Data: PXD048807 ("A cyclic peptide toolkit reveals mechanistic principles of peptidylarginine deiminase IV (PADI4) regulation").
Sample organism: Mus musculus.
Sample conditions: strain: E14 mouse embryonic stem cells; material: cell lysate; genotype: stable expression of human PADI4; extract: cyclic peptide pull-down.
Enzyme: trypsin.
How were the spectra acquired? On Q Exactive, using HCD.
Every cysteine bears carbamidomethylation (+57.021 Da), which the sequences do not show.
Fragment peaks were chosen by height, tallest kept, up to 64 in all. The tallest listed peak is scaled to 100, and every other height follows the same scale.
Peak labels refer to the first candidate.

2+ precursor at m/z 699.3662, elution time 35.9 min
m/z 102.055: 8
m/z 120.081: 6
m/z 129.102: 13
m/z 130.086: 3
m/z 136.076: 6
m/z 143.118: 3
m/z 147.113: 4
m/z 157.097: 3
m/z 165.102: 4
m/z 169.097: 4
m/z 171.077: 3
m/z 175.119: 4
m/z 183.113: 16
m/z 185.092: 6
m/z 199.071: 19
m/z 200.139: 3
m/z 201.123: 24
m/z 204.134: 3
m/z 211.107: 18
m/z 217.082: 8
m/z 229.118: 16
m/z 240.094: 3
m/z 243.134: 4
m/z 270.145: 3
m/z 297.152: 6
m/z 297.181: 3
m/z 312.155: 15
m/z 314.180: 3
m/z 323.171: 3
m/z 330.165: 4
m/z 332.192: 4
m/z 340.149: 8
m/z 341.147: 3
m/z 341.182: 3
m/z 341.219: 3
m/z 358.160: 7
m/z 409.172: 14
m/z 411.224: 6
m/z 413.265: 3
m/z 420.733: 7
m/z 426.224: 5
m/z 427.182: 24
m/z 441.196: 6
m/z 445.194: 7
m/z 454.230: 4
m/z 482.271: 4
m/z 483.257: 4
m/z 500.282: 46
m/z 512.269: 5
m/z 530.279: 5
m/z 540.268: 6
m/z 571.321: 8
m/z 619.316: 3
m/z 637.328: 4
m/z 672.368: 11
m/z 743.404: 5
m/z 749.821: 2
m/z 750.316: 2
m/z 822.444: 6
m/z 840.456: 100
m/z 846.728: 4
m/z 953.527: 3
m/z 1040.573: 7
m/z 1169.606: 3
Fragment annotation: 147.113 is y1 | 204.134 is y2 | 332.192 is y3 | 500.282 is y5 | 571.321 is y6 | 672.368 is y7 | 743.404 is y8 | 840.456 is y9 | 420.733 is y9++ | 1040.573 is y11 | 1169.606 is y12 | 229.118 is b2 | 358.160 is b3 | 445.194 is b4 | 129.102 is y1-H2O | 130.086 is y1-NH3 | 314.180 is y3-H2O | 483.257 is y5-NH3 | 822.444 is y9-H2O | 211.107 is b2-H2O | 340.149 is b3-H2O | 427.182 is b4-H2O | 540.268 is b5-H2O | 102.055 is a1 | 201.123 is a2 | 330.165 is a3 | 169.097 is internal PA | 199.071 is internal ES-H2O | 217.082 is internal ES | 270.145 is internal PAT | 341.182 is internal PATA
Peptide call: EVESLPATAPAQGK, almost certain
Molecular formula: C60H100N16O22
Theoretical neutral mass: 1396.7198 Da
Share of listed intensity explained: 70%
Cleavages seen: 11 of 13
Protein: Disks large-associated protein 5 (Dlgap5, Q8K4R9)
Residues: 288-301
Taxon: Mus musculus
Observed mass: 1396.718 Da
Residues the ladder does not order: E1-V2, P10-A11